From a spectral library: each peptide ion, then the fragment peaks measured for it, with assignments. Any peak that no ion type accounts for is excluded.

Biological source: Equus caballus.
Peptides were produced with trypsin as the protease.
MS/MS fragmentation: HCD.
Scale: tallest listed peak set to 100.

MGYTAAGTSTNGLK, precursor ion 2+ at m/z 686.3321
147.112(13)(y1) 173.092(14)(int. TA) 189.069(16)(b2) 322.141(19)(int. GYT) 352.134(20)(b3) 431.257(15)(y4)
532.308(32)(y5) 619.349(19)(y6) 720.399(13)(y7) 777.409(100)(y8) 848.444(92)(y9) 919.486(75)(y10)
1020.529(31)(y11)
Conf.: high, 99%

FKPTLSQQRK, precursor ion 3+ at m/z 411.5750
147.112(19)(y1) 171.113(58)(int. PT-CO) 181.097(52)(int. PT-H2O) 187.144(34)(int. TL-CO) 199.108(46)(int. PT) 215.140(8)(int. TL)
226.155(5)(int. KP) 276.171(7)(b2) 286.185(4)(y2-NH3) 294.180(7)(b5++) 303.214(16)(y2) 323.686(8)(y5++)
380.228(20)(y6++) 430.751(20)(y7++) 479.279(62)(y8++) 559.332(21)(y4) 629.338(17)(y5-NH3) 646.364(100)(y5)
742.425(7)(y6-NH3) 759.448(95)(y6) 843.469(7)(y7-NH3) 860.495(74)(y7)
Conf.: high, 99%

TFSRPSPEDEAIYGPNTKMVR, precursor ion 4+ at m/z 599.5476
175.119(66)(y1) 221.128(100)(a2) 316.114(15)(int. DEA) 405.224(18)(y3) 423.237(37)(y7++) 451.747(62)(y8++)
634.373(22)(y5) 676.342(23)(b6) 748.414(22)(y6) 845.465(38)(y7) 902.486(69)(y8) 1017.461(24)(b9)
1065.549(51)(y9) 1217.551(12)(b11)
Conf.: high, 99%

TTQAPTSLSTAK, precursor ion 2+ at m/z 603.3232
147.113(13)(y1) 171.113(6)(int. PT-CO) 172.108(15)(int. QA-CO) 175.108(18)(a2) 181.097(4)(int. PT-H2O) 185.092(30)(b2-H2O)
199.108(8)(int. PT) 200.102(15)(int. QA) 203.103(8)(b2) 218.150(5)(y2) 230.114(5)(int. TQ) 313.151(24)(b3-H2O)
331.162(6)(b3) 402.200(4)(b4) 402.724(5)(y8++) 406.231(25)(y4) 493.265(8)(y10-H2O++) 519.311(5)(y5)
606.345(17)(y6) 707.391(15)(y7) 804.447(100)(y8) 875.481(40)(y9) 986.509(7)(y10-NH3) 1003.542(6)(y10)
Conf.: high, 99%

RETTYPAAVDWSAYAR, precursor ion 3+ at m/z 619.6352
141.102(9)(int. PA-CO) 143.118(9)(int. AV-CO) 157.109(3)(y1-H2O) 158.093(6)(y1-NH3) 159.092(47)(imm(W)) 169.097(18)(int. PA)
171.113(4)(int. AV) 175.119(25)(y1) 187.107(3)(int. VD-CO) 207.113(5)(int. AY-CO) 215.102(4)(int. VD) 229.130(10)(y2-NH3)
235.107(6)(int. AY) 240.134(14)(int. PAA) 246.156(7)(y2) 256.107(3)(int. WS-H2O) 274.119(12)(int. WS) 286.140(5)(int. AVD)
302.113(6)(int. DW) 322.140(4)(int. SAY) 374.685(12)(b6++) 392.193(10)(y3-NH3) 409.220(14)(y3) 410.203(8)(b7++)
445.720(3)(b8++) 454.230(5)(int. PAAVD) 470.236(7)(b4-H2O) 480.258(27)(y4) 488.247(17)(b4) 550.262(3)(y5-NH3)
567.288(68)(y5) 623.315(33)(a5) 633.299(4)(b5-H2O) 651.309(100)(b5) 735.355(4)(y6-H2O) 736.344(3)(y6-NH3)
748.366(4)(b6) 753.368(72)(y6) 791.405(27)(a7) 819.400(53)(b7) 850.384(4)(y7-H2O) 851.376(3)(y7-NH3)
862.442(43)(a8) 868.395(71)(y7) 890.437(52)(b8) 961.510(10)(a9) 967.464(23)(y8) 989.507(5)(b9)
1038.501(17)(y9) 1104.532(27)(b10) 1109.539(8)(y10)
Conf.: high, 99%

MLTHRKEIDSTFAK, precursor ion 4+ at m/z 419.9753
147.113(100)(y1) 183.113(18)(y3++) 200.139(73)(y2-H2O) 201.123(20)(y2-NH3) 217.137(66)(a2) 218.151(67)(y2)
245.130(17)(b2) 365.218(46)(y3) 447.222(7)(y8-NH3++) 466.266(8)(y4) 505.281(9)(b8++) 553.294(21)(y5)
666.362(15)(y11++)
Conf.: high, 99%